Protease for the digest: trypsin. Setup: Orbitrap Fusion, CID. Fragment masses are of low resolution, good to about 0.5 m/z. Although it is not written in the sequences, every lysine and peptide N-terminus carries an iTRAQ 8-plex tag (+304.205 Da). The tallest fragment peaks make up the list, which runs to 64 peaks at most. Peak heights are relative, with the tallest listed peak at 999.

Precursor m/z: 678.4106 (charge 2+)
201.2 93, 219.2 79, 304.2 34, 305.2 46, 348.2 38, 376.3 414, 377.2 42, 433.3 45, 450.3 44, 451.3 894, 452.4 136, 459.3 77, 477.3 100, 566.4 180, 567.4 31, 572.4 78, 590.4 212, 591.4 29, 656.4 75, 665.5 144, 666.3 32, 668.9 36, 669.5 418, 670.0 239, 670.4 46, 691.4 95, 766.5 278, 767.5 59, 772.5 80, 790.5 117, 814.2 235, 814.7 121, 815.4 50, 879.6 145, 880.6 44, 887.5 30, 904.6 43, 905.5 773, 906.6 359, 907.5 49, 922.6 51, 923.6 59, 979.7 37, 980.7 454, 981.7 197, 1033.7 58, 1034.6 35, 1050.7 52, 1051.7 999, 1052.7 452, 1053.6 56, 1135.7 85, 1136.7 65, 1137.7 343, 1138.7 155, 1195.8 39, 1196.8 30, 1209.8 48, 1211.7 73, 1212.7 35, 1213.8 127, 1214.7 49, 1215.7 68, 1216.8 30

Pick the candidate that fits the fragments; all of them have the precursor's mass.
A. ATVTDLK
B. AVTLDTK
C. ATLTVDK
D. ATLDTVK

ATLTVDK, choice C.

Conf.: near certain, 99%
Explained peaks:
- 451.3: y1
- 566.4: y2
- 665.5: y3
- 766.5: y4
- 879.6: y5
- 980.7: y6
- 376.3: b1
- 477.3: b2
- 590.4: b3
- 691.4: b4
- 790.5: b5
- 905.5: b6
- 433.3: y1-H2O
- 459.3: b2-H2O
- 572.4: b3-H2O
- 772.5: b5-H2O
- 887.5: b6-H2O
- 348.2: a1
- 669.5: precursor-H2O++
- 377.2: b1 isotope
- 452.4: y1 isotope
- 567.4: y2 isotope
- 591.4: b3 isotope
- 666.3: y3 isotope
- 767.5: y4 isotope
- 880.6: y5 isotope
- 906.6: b6 isotope
- 981.7: y6 isotope